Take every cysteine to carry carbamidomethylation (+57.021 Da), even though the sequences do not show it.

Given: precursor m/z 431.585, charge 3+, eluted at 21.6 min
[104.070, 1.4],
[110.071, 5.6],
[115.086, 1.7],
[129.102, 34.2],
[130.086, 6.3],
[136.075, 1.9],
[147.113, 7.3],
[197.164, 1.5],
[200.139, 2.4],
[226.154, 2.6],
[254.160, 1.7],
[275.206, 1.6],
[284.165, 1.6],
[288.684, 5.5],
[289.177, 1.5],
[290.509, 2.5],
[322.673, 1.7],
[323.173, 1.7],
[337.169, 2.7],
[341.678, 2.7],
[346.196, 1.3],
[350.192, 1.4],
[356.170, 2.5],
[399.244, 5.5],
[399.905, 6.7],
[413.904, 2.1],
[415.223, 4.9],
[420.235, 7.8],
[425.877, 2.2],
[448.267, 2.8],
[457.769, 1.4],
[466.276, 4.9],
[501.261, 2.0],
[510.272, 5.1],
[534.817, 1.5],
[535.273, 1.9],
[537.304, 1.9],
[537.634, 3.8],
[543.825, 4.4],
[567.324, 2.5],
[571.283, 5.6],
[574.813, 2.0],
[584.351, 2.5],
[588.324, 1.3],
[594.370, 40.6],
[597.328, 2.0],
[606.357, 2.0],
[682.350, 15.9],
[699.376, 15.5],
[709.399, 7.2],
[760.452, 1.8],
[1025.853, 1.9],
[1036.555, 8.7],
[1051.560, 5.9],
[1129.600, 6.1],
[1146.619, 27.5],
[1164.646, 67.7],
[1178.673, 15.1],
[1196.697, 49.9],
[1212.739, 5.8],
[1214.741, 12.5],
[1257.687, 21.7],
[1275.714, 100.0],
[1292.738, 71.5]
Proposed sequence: KLRADDYRKK
Probability correct: 99%
Alternatives: nothing close
PTMs: none
Formula: C56H97N19O16
Calculated monoisotopic mass: 1291.7361 Da
Explained intensity: 46%
Protein: Probable U3 small nucleolar RNA-associated protein 11 (UTP11, Q9Y3A2)
Observed mass: 1291.733 Da
Fragment annotation: 1292.74 = p, 1164.65 = y9, 594.37 = y4, 129.10 = y1-H2O, 682.35 = b6-NH3, 699.38 = b6, 147.11 = y1, 709.40 = y5, 130.09 = y1-NH3, 1129.60 = b9-NH3, 1051.56 = y8, 448.27 = internal YRK, 341.68 = b6-NH3 2+, 567.32 = b5-NH3, 584.35 = b5, 501.26 = b8-NH3 2+, 136.08 = Imm-Y, 275.21 = y2, 284.17 = b5-NH3 2+, 289.18 = y4-NH3 2+, 350.19 = b6 2+, 346.20 = y5-H2O 2+

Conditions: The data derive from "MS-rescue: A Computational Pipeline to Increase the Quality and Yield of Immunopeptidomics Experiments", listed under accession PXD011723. Sample origin: Homo sapiens. Sample conditions: strain: Jurkat; material: cells; health: T-cell acute lymphoblastic leukemia; treatment: lysis with Triton X-100; dose: 0.113% (w/v); detergent concentration: high relative to critical micelle concentration; extract: HLA class I immunoprecipitation (W6/32); fraction: pooled odd fractions. Undigested sample; no protease applied. Acquired on Orbitrap Fusion Lumos.